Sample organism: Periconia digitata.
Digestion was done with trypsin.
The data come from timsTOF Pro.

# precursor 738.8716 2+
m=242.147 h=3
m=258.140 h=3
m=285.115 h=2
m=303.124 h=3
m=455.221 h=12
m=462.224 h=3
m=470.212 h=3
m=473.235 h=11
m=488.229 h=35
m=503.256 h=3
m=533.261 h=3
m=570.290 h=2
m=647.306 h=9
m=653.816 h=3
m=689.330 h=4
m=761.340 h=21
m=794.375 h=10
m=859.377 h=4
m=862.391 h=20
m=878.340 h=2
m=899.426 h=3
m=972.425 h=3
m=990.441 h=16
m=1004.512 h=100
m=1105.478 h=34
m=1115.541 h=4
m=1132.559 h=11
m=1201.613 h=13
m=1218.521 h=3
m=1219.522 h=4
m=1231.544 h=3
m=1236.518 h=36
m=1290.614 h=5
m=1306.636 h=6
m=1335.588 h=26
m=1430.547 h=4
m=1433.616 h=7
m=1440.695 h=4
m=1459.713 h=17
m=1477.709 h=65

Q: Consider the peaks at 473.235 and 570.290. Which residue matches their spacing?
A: The observed gap, 97.055, agrees with the residue mass of proline (P), 97.053.

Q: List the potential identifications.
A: AVSSQPIFNAGTER [firm]

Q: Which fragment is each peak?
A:
m/z 258.14: b3
m/z 455.22: b5-H2O
m/z 462.22: y4
m/z 473.24: b5
m/z 533.26: y5
m/z 570.29: b6
m/z 647.31: y6
m/z 653.82: y12++
m/z 794.38: y7
m/z 1004.51: y9
m/z 1115.54: y10-NH3
m/z 1132.56: y10
m/z 1201.61: y11-H2O
m/z 1306.64: y12

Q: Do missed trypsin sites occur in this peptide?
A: There are none.